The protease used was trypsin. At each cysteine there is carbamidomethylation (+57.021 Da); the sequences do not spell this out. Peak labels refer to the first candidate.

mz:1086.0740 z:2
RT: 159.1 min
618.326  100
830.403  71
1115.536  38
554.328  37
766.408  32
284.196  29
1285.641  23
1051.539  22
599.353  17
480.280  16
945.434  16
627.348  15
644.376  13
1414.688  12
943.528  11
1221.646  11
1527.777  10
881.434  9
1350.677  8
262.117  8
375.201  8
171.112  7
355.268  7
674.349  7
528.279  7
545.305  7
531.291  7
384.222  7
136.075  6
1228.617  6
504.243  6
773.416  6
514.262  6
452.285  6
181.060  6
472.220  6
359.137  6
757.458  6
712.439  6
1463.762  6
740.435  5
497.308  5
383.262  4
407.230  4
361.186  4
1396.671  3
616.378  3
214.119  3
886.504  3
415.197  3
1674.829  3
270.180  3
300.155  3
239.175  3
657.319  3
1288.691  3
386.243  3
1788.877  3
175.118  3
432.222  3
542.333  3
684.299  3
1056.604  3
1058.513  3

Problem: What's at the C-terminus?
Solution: Lysine [K].

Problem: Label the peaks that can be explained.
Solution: 407.230: y3 +M(+15.99)IK | 618.326: y5 +PN | 830.403: y7 +PD | 945.434: y8 +D | 1058.513: y9 +I | 1115.536: y10 +G | 1228.617: y11 +I | 1285.641: y12 +G | 1414.688: y13 +E | 1527.777: y14 +L | 1674.829: y15 +F | 1788.877: y16 +N | 171.112: b2 +IG | 284.196: b3 +L | 383.262: b4 +V | 497.308: b5 +N | 644.376: b6 +F | 757.458: b7 +L | 886.504: b8 +E | 943.528: b9 +G | 1056.604: b10 +I | 504.243: y4-17 | 554.328: y5-64 | 766.408: y7-64 | 881.434: y8-64 | 1051.539: y10-64 | 1221.646: y12-64 | 1350.677: y13-64 | 1396.671: y13-18 | 1463.762: y14-64 | 480.280: b5-17 | 627.348: b6-17 | 740.435: b7-17 | 355.268: a4 | 616.378: a6 | 214.119: int(VN) | 262.117: int(NF) | 270.180: int(GLV) | 300.155: int(LEG) | 359.137: int(PNM(+15.99)) | 361.186: int(VNF) | 375.201: int(NFL) | 384.222: int(GLVN) | 472.220: int(PNM(+15.99)I) | 684.299: int(PDPNM(+15.99)I)

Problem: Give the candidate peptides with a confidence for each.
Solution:
* IGLVNFLEGIGIDPDPNM(+15.99)IK, very high, 99%

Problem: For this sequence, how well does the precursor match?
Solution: Calculated m/z: 1086.0745; error: -0.4 ppm.

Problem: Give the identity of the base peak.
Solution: The peak at m/z 618.326 belongs to y5, i.e. the last 5 residues (PNMIK), charge 1+.